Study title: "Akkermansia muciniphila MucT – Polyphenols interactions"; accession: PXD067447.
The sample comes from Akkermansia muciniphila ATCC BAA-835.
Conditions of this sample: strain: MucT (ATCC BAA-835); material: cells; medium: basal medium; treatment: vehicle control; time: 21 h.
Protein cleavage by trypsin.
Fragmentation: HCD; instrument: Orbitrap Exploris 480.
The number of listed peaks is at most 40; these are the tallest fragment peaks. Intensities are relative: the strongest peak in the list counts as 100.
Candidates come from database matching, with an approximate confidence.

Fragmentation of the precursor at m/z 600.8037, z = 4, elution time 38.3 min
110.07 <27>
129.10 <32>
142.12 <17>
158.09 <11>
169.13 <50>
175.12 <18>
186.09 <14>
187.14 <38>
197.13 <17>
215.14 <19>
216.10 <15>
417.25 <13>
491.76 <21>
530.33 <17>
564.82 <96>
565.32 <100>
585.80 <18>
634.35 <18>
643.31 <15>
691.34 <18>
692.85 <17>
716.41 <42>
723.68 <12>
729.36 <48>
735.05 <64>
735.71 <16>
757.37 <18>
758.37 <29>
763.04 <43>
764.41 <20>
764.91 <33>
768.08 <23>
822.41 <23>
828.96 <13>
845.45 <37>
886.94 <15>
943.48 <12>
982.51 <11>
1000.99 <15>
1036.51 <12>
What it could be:
1. LTNADLEKMVDTSHEWIIER	0.99
Molecular formula: C104H166N28O35S
Precursor mass error: +2.7 ppm
Matched intensity: 54%
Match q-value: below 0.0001
From protein: Beta-ketoacyl-[acyl-carrier-protein] synthase III (fabH, B2UPJ0)
Ions assigned: 110.07: Imm-H | 158.09: y1-NH3 | 175.12: y1 | 186.09: int NA | 187.14: a2 | 197.13: b2-H2O | 215.14: b2 | 216.10: int TN | 417.25: y3 | 491.76: y7²⁺ | 530.33: y4 | 585.80: y9²⁺ | 643.31: y10²⁺ | 691.34: y17³⁺ | 692.85: y11²⁺ | 716.41: y5 | 729.36: y18³⁺ | 757.37: b7 | 758.37: y12²⁺ | 763.04: y19³⁺ | 822.41: y13²⁺ | 845.45: y6 | 886.94: y14²⁺ | 943.48: y15²⁺ | 982.51: y7 | 1000.99: y16²⁺ | 1036.51: y17²⁺